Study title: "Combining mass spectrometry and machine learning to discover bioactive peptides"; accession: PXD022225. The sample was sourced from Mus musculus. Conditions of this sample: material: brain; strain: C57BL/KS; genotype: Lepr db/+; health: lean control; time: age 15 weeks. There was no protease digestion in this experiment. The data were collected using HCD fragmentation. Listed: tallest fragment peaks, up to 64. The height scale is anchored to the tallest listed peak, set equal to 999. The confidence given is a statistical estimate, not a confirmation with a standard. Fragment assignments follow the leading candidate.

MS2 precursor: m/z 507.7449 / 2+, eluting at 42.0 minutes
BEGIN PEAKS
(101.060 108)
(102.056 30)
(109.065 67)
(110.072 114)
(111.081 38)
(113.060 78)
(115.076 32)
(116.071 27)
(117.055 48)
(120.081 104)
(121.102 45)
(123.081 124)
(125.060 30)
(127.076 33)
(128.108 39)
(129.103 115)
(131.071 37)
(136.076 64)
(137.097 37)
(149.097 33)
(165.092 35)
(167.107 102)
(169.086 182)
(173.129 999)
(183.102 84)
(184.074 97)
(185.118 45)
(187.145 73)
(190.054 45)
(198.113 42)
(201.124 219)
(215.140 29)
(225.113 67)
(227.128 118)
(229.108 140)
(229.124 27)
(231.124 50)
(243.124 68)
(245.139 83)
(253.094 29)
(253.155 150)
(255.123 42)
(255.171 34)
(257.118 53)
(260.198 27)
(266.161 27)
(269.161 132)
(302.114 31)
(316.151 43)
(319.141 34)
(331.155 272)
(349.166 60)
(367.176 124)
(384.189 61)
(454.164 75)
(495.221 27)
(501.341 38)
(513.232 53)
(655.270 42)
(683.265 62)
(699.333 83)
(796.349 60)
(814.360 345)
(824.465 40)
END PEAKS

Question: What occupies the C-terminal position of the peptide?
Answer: Leucine or isoleucine (L/I).

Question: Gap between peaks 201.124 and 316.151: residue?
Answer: With a residue mass of 115.027, aspartate (D) matches the gap of 115.027.

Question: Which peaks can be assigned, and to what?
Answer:
m/z 173.129: a2
m/z 814.360: y7
m/z 201.124: b2
m/z 269.161: y2
m/z 110.072: imm H
m/z 699.333: y6
m/z 384.189: y3
m/z 796.349: y7-H2O
m/z 513.232: y4
m/z 257.118: y4++
m/z 316.151: b3
m/z 102.056: imm E
m/z 495.221: y4-H2O

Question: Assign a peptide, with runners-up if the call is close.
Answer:
* SIDSVEDHL | 99%

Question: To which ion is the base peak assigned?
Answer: The peak at m/z 173.129 comes from a2, that is, the first 2 residues (SI), charge 1+, minus CO.

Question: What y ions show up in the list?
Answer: y2, y3, y4, y6 and y7.

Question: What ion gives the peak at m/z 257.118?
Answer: Identity of m/z 257.118: y4++ - the last 4 residues (EDHL), charge 2+.